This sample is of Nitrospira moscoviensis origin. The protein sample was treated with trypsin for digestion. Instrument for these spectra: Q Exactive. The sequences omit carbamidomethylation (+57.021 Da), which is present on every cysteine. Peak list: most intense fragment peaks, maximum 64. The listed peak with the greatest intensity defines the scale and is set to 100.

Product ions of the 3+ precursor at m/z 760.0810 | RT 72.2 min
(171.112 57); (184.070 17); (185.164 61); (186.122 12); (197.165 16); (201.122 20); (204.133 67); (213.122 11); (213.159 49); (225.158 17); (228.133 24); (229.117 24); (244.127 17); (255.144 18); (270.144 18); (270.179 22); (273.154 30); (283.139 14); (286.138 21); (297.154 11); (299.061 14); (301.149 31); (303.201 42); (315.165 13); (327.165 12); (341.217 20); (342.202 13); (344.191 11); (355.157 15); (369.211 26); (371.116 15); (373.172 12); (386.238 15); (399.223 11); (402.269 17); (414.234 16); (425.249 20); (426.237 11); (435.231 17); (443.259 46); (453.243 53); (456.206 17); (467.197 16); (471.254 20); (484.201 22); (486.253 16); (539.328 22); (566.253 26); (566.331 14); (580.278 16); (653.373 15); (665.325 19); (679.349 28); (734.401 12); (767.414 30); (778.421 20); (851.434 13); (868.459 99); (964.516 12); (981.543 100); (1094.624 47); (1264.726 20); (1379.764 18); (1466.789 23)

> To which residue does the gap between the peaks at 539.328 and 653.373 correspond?
With a residue mass of 114.043, asparagine (N) matches the gap of 114.045.

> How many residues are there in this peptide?
23 residues in total.

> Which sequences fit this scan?
  GLGSGVIVESN(deam)GLIITNNHVVGK [0.98]

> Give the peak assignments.
y9+ = 981.543, y8+ = 868.459, y2+ = 204.133, internal VI-CO = 185.164, b2+ = 171.112, b6-H2O+ = 453.243, internal VI = 213.159, y10+ = 1094.624, a6+ = 443.259, y3+ = 303.201, internal GSGV = 301.149, y7+ = 767.414, b3+ = 228.133, internal VE = 229.117, y14+ = 1466.789, y5+ = 539.328, internal GVI = 270.179, internal N(deam)GL = 286.138, internal VE-CO = 201.122, b6+ = 471.254, y12+ = 1264.726, y13+ = 1379.764, internal SGV = 244.127, y4+ = 402.269, internal TNNH = 467.197, y6+ = 653.373, b7-H2O+ = 566.331, y8-NH3+ = 851.434, b4+ = 315.165, internal IVE = 342.202, internal SN(deam)GL = 373.172, y9-NH3+ = 964.516, y2-H2O+ = 186.122, internal N(deam)GLI = 399.223, b4-H2O+ = 297.154